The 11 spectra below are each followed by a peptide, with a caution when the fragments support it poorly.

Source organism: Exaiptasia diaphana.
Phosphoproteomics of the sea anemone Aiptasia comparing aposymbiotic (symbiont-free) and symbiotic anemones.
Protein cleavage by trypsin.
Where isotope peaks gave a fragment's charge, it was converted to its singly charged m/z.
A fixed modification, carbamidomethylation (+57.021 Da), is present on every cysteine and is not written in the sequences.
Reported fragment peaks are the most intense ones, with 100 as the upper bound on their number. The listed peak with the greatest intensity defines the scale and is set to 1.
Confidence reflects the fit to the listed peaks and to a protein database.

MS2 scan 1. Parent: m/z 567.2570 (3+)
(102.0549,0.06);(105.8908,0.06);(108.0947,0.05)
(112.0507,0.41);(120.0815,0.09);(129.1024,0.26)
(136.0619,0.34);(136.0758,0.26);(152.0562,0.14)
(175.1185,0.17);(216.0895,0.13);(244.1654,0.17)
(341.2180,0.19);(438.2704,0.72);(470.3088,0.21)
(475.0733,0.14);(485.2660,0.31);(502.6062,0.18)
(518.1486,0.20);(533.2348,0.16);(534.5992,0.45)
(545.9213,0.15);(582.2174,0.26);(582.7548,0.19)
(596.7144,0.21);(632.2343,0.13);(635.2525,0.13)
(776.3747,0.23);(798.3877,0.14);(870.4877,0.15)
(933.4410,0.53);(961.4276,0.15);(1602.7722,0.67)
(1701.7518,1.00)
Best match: KS(+79.97)M(+15.99)SYHDFAVPPPK
How sure: uncertain, 45%
Could also be: KSM(+15.99)S(+79.97)YHDFAVPPPK [outside chance, 25%]; KSM(+15.99)SY(+79.97)HDFAVPPPK [outside chance, 15%]
Assignments (first sequence): 244.1654 -> y2; 341.2180 -> y3; 438.2704 -> y4; 582.2174 -> b9++; 129.1024 -> y1-H2O; 582.7548 -> b10-H3PO4++; 534.5992 -> p-H3PO4+++; 545.9213 -> p-CH4SO+++; 120.0815 -> immonium F; 136.0758 -> immonium Y

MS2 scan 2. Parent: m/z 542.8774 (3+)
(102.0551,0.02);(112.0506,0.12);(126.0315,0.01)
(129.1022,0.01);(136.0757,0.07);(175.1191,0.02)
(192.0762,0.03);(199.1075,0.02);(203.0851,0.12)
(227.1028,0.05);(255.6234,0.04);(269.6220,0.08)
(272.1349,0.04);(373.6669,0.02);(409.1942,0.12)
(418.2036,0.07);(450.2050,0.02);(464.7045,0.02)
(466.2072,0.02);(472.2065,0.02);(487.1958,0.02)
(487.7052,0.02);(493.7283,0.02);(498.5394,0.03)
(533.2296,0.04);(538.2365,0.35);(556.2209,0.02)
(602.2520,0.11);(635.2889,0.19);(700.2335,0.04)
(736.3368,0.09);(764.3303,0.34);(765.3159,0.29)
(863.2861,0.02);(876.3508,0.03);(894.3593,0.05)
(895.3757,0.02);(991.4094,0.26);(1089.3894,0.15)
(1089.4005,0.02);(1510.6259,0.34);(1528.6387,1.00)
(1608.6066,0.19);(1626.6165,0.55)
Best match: DRHEPEYS(+79.97)DNER
How sure: secure, 99%
Assignments: 175.1191 -> y1; 418.2036 -> y3; 533.2296 -> y4; 700.2335 -> y5; 863.2861 -> y6; 1089.3894 -> y8; 272.1349 -> b2; 409.1942 -> b3; 538.2365 -> b4; 269.6220 -> b4++; 635.2889 -> b5; 764.3303 -> b6; 602.2520 -> y5-H3PO4; 765.3159 -> y6-H3PO4; 894.3593 -> y7-H3PO4; 991.4094 -> y8-H3PO4; 373.6669 -> b6-H2O++; 556.2209 -> b9-H3PO4++; 736.3368 -> a6; 1626.6165 -> p; 199.1075 -> internal-EP-CO; 227.1028 -> internal-EP; 102.0551 -> immonium E; 136.0757 -> immonium Y

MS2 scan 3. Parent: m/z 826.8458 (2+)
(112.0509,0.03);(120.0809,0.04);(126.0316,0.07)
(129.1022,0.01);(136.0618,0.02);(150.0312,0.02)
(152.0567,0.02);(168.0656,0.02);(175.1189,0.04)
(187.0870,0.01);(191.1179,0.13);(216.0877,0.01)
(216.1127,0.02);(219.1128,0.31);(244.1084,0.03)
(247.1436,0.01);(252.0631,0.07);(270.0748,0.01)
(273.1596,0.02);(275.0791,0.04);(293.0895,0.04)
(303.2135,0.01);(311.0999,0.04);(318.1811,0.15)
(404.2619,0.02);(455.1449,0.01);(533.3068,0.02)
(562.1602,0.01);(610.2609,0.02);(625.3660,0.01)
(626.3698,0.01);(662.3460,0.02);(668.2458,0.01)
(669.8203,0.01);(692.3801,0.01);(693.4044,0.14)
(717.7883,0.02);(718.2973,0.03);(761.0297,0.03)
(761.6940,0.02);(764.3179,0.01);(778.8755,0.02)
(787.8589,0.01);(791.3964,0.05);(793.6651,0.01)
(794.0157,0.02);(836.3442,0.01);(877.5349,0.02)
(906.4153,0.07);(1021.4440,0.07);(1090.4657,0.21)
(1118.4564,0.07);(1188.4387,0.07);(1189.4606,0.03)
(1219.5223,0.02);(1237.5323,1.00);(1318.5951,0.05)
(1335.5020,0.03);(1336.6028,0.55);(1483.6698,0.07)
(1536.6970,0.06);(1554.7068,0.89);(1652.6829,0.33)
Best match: AFVFS(+79.97)DDEEETKR
How sure: secure, 99%
Assignments: 175.1189 -> y1; 303.2135 -> y2; 404.2619 -> y3; 533.3068 -> y4; 662.3460 -> y5; 791.3964 -> y6; 906.4153 -> y7; 1021.4440 -> y8; 1188.4387 -> y9; 1335.5020 -> y10; 717.7883 -> y11++; 219.1128 -> b2; 318.1811 -> b3; 1090.4657 -> y9-H3PO4; 1237.5323 -> y10-H3PO4; 1336.6028 -> y11-H3PO4; 1483.6698 -> y12-H3PO4; 764.3179 -> b7-H3PO4; 191.1179 -> a2; 1652.6829 -> p; 247.1436 -> internal-FV; 120.0809 -> immonium F

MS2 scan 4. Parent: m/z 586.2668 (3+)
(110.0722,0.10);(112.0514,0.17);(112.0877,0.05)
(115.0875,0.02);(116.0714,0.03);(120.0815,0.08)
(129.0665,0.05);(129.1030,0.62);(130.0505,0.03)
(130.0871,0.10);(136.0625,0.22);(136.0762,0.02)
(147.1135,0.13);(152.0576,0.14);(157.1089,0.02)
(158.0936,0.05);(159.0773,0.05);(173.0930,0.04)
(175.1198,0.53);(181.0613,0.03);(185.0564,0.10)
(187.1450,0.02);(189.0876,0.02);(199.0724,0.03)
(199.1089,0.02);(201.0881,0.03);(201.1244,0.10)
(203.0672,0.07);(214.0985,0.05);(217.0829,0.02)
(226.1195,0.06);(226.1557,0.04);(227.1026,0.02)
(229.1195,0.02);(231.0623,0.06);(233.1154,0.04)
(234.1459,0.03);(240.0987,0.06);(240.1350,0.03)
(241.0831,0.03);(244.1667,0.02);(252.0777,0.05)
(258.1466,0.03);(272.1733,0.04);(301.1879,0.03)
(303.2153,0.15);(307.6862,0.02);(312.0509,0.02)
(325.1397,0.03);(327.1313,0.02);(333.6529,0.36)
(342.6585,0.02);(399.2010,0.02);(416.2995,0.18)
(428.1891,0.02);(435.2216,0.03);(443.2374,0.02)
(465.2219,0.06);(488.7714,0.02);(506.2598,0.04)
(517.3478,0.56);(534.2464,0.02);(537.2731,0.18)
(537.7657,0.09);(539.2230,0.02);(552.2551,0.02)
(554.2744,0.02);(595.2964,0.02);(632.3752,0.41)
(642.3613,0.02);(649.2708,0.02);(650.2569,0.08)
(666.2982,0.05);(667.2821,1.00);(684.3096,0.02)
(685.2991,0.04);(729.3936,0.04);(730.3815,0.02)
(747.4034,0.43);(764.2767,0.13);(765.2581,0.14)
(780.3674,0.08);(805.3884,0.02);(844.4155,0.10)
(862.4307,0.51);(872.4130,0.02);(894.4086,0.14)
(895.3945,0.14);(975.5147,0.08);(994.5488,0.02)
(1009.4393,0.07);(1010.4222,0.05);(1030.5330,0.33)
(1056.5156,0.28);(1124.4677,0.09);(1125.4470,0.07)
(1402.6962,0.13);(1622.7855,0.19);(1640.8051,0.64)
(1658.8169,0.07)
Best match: QQSRS(+79.97)DIDDDTLKR
How sure: favoured, 75%
Could also be: QQS(+79.97)RSDIDDDTLKR [outside chance, 20%]
Assignments (first sequence): 175.1198 -> y1; 303.2153 -> y2; 416.2995 -> y3; 517.3478 -> y4; 632.3752 -> y5; 747.4034 -> y6; 862.4307 -> y7; 975.5147 -> y8; 157.1089 -> y1-H2O; 158.0936 -> y1-NH3; 307.6862 -> y5-H2O++; 729.3936 -> y6-H2O; 730.3815 -> y6-NH3; 844.4155 -> y7-H2O; 1402.6962 -> y12-H3PO4; 240.0987 -> b2-NH3; 327.1313 -> b3-NH3; 684.3096 -> b6-H3PO4; 764.2767 -> b6-H2O; 765.2581 -> b6-NH3; 342.6585 -> b6-H3PO4++; 399.2010 -> b7-H3PO4++; 112.0877 -> immonium R-NH3

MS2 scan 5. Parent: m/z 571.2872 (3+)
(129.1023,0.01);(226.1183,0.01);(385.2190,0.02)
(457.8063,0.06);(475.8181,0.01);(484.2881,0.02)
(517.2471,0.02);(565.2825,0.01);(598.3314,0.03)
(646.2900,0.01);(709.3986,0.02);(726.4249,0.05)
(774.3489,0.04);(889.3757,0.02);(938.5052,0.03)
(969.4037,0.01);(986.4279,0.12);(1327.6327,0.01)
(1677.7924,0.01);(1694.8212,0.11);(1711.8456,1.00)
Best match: RLDVNKPDQENNNR
How sure: secure, 99%
Assignments: 517.2471 -> y4; 646.2900 -> y5; 774.3489 -> y6; 889.3757 -> y7; 986.4279 -> y8; 1327.6327 -> y11; 385.2190 -> b3; 484.2881 -> b4; 598.3314 -> b5; 726.4249 -> b6; 938.5052 -> b8; 969.4037 -> y8-NH3; 709.3986 -> b6-NH3; 565.2825 -> p-H2O+++; 1711.8456 -> p

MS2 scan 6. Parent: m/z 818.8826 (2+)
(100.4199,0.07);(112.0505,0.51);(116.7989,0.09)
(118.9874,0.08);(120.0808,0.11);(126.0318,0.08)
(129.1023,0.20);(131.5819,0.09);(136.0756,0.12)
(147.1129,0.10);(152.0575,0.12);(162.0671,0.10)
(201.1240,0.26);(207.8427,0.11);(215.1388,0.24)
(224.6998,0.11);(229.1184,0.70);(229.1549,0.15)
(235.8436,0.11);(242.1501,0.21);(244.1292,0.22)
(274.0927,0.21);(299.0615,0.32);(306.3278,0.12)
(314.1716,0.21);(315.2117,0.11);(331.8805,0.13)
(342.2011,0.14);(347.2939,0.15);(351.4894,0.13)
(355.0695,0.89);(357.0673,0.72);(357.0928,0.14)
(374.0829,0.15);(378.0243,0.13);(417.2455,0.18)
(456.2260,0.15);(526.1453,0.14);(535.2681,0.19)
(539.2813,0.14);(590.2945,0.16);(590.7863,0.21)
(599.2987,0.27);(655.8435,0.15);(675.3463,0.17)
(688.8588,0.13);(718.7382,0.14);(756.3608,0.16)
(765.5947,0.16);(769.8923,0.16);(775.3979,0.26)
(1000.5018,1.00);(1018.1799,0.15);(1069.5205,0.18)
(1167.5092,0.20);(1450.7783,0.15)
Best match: DLLQS(+79.97)PQGSVDLER
How sure: probable, 90%
Assignments: 417.2455 -> y3; 775.3979 -> y7; 1000.5018 -> y9; 1167.5092 -> y10; 229.1184 -> b2; 342.2011 -> b3; 1069.5205 -> y10-H3PO4; 535.2681 -> y10-H3PO4++; 599.2987 -> y11-H3PO4++; 655.8435 -> y12-H3PO4++; 539.2813 -> b5-H3PO4; 201.1240 -> a2; 769.8923 -> p-H3PO4++; 244.1292 -> internal-GSV

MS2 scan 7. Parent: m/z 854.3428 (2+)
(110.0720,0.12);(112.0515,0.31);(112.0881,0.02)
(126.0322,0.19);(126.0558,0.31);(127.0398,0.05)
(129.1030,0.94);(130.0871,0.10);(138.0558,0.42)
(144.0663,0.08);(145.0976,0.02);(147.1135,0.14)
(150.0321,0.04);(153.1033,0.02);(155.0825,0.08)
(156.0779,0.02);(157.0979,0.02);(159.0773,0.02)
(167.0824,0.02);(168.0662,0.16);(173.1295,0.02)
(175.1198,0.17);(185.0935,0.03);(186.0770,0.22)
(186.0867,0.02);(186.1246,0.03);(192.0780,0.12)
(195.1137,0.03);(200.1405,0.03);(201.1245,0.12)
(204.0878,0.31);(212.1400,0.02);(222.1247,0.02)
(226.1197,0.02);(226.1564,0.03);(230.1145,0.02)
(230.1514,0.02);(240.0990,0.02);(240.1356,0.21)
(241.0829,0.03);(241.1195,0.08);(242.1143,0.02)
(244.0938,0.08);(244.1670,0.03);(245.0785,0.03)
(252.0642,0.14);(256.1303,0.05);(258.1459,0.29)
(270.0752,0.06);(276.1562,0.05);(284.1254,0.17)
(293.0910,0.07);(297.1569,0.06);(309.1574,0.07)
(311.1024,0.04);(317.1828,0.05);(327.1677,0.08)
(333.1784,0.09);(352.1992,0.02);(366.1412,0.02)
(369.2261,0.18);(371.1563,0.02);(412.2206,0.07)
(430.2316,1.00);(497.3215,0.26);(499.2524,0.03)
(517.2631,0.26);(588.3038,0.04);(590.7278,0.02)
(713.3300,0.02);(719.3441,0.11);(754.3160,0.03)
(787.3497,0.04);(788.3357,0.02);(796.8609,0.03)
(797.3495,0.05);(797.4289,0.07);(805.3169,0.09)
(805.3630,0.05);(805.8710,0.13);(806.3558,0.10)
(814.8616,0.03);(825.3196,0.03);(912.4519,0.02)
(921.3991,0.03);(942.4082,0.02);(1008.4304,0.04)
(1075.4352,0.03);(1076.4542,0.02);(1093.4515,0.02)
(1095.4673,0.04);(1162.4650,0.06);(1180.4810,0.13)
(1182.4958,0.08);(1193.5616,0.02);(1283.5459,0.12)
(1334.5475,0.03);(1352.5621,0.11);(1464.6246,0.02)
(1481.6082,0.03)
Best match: KES(+79.97)TSSSSDMASPGEK
How sure: probable, 95%
Assignments: 147.1135 -> y1; 276.1562 -> y2; 333.1784 -> y3; 430.2316 -> y4; 517.2631 -> y5; 588.3038 -> y6; 719.3441 -> y7; 921.3991 -> y9; 1008.4304 -> y10; 1095.4673 -> y11; 1182.4958 -> y12; 1283.5459 -> y13; 258.1459 -> b2; 129.1030 -> y1-H2O; 130.0871 -> y1-NH3; 412.2206 -> y4-H2O; 499.2524 -> y5-H2O; 1352.5621 -> y14-H3PO4; 1481.6082 -> y15-H3PO4; 240.1356 -> b2-H2O; 241.1195 -> b2-NH3; 327.1677 -> b3-H3PO4; 1093.4515 -> b11-H3PO4; 1180.4810 -> b12-H3PO4; 1334.5475 -> b14-H3PO4; 230.1514 -> a2; 805.3630 -> p-H3PO4++; 242.1143 -> internal-SPG; 256.1303 -> internal-ASP; 284.1254 -> internal-PGE; 371.1563 -> internal-SPGE

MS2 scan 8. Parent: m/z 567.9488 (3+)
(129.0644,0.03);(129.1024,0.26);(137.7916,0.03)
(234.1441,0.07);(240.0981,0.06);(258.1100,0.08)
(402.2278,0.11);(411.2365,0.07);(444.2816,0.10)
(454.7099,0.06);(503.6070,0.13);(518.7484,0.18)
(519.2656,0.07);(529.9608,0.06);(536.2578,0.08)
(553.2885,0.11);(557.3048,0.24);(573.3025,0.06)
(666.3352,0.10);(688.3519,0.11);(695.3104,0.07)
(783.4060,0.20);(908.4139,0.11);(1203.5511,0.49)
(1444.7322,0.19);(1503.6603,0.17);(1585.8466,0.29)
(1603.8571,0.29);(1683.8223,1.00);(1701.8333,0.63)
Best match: EQLKPRS(+79.97)PEPVEGR
How sure: probable, 90%
Assignments: 557.3048 -> y5; 783.4060 -> y7; 1203.5511 -> y10; 666.3352 -> y11++; 1444.7322 -> y12; 258.1100 -> b2; 553.2885 -> y10-H3PO4++; 240.0981 -> b2-H2O; 411.2365 -> b7-H3PO4++; 1701.8333 -> p

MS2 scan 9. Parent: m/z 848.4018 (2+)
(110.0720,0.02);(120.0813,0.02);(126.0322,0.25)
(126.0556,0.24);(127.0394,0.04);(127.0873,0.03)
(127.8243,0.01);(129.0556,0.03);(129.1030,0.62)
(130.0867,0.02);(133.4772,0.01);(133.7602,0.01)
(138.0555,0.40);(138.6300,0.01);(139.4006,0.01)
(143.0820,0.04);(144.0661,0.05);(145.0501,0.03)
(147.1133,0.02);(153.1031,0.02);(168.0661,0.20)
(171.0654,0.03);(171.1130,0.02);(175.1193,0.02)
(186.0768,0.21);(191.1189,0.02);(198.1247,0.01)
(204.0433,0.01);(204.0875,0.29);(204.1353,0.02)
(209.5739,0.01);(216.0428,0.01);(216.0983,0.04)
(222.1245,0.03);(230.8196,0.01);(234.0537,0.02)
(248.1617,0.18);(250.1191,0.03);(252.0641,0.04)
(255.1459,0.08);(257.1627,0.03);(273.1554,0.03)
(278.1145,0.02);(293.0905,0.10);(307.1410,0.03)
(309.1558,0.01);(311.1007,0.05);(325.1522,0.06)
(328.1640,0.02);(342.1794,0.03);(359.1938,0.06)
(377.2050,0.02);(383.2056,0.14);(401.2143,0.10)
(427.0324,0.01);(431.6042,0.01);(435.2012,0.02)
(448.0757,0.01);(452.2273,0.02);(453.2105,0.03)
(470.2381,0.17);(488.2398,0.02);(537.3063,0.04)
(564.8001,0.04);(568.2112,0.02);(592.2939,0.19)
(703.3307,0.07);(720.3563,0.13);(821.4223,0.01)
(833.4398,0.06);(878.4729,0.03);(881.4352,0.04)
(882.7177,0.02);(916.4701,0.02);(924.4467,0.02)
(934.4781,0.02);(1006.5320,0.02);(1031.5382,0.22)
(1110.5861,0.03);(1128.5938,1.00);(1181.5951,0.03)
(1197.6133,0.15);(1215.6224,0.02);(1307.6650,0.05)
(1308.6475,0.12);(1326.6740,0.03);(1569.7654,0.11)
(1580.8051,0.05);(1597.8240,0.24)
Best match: GSKQS(+79.97)PPTIQSQETK
How sure: secure, 98%
Assignments: 147.1133 -> y1; 248.1617 -> y2; 377.2050 -> y3; 592.2939 -> y5; 720.3563 -> y6; 833.4398 -> y7; 934.4781 -> y8; 1031.5382 -> y9; 1128.5938 -> y10; 564.8001 -> y10++; 273.1554 -> b3; 401.2143 -> b4; 568.2112 -> b5; 129.1030 -> y1-H2O; 130.0867 -> y1-NH3; 359.1938 -> y3-H2O; 488.2398 -> y4-NH3; 703.3307 -> y6-NH3; 916.4701 -> y8-H2O; 1110.5861 -> y10-H2O; 1197.6133 -> y11-H3PO4; 255.1459 -> b3-H2O; 383.2056 -> b4-H2O; 470.2381 -> b5-H3PO4; 878.4729 -> b9-H3PO4; 1006.5320 -> b10-H3PO4; 216.0983 -> internal-QS; 257.1627 -> internal-KQ; 537.3063 -> internal-PPTIQ

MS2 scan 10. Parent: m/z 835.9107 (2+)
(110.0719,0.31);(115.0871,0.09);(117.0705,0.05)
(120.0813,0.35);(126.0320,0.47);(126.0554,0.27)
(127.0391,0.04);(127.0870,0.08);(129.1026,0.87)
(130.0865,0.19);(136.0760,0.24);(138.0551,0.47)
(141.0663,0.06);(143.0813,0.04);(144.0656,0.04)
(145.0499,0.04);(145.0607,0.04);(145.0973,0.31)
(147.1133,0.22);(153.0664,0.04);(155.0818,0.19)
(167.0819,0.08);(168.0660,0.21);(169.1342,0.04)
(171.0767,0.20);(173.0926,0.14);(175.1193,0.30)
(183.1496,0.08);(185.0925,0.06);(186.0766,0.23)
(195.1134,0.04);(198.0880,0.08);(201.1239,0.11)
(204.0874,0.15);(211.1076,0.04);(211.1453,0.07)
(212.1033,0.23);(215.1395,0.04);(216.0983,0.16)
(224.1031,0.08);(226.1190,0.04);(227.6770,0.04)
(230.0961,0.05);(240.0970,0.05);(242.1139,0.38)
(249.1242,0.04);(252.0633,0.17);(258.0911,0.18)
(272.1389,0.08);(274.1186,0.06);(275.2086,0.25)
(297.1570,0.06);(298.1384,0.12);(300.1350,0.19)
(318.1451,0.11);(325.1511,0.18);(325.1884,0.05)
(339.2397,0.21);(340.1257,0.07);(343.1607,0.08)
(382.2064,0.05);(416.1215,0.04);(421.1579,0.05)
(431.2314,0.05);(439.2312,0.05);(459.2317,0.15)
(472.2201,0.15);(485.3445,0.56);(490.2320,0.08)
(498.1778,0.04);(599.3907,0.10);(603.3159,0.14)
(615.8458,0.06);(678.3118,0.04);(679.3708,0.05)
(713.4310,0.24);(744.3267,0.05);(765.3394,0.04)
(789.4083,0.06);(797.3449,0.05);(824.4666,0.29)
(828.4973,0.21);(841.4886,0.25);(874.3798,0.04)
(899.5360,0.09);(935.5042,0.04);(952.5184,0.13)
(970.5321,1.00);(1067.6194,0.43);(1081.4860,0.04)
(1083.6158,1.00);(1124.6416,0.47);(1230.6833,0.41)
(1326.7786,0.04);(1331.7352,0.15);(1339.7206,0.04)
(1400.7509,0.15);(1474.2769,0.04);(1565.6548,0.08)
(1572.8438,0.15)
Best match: TAS(+79.97)TFLEQNNPLKK
How sure: probable, 85%
Could also be: T(+79.97)ASTFLEQNNPLKK [outside chance, 10%]
Assignments (first sequence): 147.1133 -> y1; 275.2086 -> y2; 485.3445 -> y4; 599.3907 -> y5; 713.4310 -> y6; 841.4886 -> y7; 970.5321 -> y8; 1083.6158 -> y9; 1230.6833 -> y10; 615.8458 -> y10++; 1331.7352 -> y11; 173.0926 -> b2; 129.1026 -> y1-H2O; 130.0865 -> y1-NH3; 824.4666 -> y7-NH3; 952.5184 -> y8-H2O; 1400.7509 -> y12-H3PO4; 155.0818 -> b2-H2O; 242.1139 -> b3-H3PO4; 343.1607 -> b4-H3PO4; 490.2320 -> b5-H3PO4; 603.3159 -> b6-H3PO4; 145.0973 -> a2; 183.1496 -> internal-PL-CO; 211.1453 -> internal-PL; 212.1033 -> internal-NP; 249.1242 -> internal-TF; 325.1884 -> internal-NPL; 339.2397 -> internal-PLK; 416.1215 -> internal-S(+79.97)TF; 439.2312 -> internal-NNPL; 120.0813 -> immonium F

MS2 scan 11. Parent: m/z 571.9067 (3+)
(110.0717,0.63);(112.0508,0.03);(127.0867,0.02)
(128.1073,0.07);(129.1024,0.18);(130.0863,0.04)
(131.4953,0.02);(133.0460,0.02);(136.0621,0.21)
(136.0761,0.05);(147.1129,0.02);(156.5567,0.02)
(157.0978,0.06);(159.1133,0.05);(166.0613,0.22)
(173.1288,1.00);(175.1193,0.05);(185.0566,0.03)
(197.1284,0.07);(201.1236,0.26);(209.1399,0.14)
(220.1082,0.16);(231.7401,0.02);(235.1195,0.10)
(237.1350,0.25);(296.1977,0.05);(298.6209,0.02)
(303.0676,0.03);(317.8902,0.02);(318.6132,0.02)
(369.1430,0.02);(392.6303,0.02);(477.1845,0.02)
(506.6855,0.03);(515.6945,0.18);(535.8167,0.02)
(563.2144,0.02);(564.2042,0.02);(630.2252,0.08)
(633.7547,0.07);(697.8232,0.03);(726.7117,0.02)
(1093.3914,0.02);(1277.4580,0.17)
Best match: TVSLDMSGVGM(+15.99)S(+79.97)FMR
How sure: outside chance, 25%
Could also be: TVSLDMSGVGMS(+79.97)FM(+15.99)R [outside chance, 20%]; TVSLDM(+15.99)SGVGMS(+79.97)FMR [outside chance, 5%]
Assignments (first sequence): 175.1193 -> y1; 201.1236 -> b2; 173.1288 -> a2